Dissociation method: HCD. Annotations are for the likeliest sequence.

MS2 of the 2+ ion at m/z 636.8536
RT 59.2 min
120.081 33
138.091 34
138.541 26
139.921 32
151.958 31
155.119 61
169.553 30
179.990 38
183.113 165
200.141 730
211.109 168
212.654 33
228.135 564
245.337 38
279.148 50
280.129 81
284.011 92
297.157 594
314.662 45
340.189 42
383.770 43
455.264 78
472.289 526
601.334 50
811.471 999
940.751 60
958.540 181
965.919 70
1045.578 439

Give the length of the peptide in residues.
Residue count: 11.

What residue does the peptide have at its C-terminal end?
That is arginine (R).

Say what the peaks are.
y4 at 472.29 | y5 +E at 601.33 | y7 +PL at 811.47 | y8 +F at 958.54 | y9 +S at 1045.58 | b2 +NL at 228.14 | y4-17 at 455.26 | b2-17 at 211.11 | b3-18 at 297.16 | a2 at 200.14 | internal PLE at 340.19 | imm(F) at 120.08

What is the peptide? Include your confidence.
NLSFPLEPLSR (0.99)

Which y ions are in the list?
y4, y5, y7, y8 and y9.

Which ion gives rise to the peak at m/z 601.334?
What appears at m/z 601.334 is y5, namely the last 5 residues (EPLSR), charge 1+.